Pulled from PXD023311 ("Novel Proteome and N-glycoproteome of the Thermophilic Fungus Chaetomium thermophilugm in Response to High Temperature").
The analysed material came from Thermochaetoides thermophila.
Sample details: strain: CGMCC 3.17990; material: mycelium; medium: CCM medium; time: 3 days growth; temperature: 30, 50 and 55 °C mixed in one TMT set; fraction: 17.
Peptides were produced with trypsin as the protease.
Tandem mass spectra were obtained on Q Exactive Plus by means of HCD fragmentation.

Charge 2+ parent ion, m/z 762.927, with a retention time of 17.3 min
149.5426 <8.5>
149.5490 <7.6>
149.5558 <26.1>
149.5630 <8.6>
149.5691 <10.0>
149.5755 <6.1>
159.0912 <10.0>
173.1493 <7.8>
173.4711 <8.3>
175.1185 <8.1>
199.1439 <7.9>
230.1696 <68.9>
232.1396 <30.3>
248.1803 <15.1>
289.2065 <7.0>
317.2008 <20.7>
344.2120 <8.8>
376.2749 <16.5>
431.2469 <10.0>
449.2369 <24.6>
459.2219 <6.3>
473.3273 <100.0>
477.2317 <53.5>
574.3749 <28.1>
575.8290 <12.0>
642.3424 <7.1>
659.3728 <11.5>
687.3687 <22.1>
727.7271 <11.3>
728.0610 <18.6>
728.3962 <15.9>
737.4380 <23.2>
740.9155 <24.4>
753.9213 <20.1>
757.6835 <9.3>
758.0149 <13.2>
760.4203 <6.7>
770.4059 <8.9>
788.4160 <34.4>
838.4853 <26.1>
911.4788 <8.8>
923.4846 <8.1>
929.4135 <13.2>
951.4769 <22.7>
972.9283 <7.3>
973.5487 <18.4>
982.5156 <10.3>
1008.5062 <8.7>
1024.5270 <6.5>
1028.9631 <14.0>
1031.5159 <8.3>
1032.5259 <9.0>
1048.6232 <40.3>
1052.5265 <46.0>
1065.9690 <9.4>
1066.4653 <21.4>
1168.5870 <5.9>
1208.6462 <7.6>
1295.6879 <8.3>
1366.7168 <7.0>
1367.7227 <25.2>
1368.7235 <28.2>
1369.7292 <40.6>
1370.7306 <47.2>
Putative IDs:
1. [+229.1629]-SC[+57.0215]PLTYTPK[+229.1629] - 0.99
Elemental formula: C63[13C]8H115N13[15N]2O19S; Calculated monoisotopic mass: 1523.8423 Da; Share of listed intensity explained: 51%; Bond coverage: 7 of 8; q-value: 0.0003; Taxon: Chaetomium thermophilum; Stretches of unproven order: P3-L4
Annotated peaks: y1 = 376.27, y2 = 473.33, y3 = 574.37, y4 = 737.44, y5 = 838.49, y7 = 1048.62, y8 = 1208.65, b1 = 317.20, b2 = 477.23, b4 = 687.37, b5 = 788.42, b6 = 951.48, b7 = 1052.53, b2-H2O = 459.22, b5-H2O = 770.41, a1 = 289.21, a2 = 449.24, a4 = 659.37, a5 = 760.42, a6 = 923.48, a7 = 1024.53, parent-H2O 2+ = 753.92, whole tag = 230.17